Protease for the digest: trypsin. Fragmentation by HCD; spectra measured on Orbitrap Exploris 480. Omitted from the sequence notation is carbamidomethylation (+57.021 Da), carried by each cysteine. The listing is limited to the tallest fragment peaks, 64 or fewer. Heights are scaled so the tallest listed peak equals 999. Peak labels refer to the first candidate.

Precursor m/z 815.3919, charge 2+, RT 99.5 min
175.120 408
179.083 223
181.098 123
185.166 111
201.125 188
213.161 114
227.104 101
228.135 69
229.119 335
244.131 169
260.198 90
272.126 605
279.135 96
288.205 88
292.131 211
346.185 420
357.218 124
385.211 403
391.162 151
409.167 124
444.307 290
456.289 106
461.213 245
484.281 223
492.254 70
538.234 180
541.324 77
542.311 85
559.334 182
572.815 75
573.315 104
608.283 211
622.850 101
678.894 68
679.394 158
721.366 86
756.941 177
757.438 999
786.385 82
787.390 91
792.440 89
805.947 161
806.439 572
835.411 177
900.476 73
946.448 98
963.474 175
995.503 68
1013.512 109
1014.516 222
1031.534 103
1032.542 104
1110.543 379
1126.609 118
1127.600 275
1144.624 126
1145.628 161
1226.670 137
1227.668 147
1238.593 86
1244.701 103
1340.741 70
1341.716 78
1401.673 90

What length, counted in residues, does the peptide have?
13 residues long.

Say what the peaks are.
175.12: y1
346.19: y3
461.21: y4
608.28: y5
721.37: y6
835.41: y7
963.47: y8
1110.54: y9
1238.59: y10
1401.67: y11
229.12: b2
946.45: y8-NH3
201.13: a2

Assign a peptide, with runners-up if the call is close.
VEYQFQNLFN[Deamidated]GNR, 0.98

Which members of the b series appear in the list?
b2.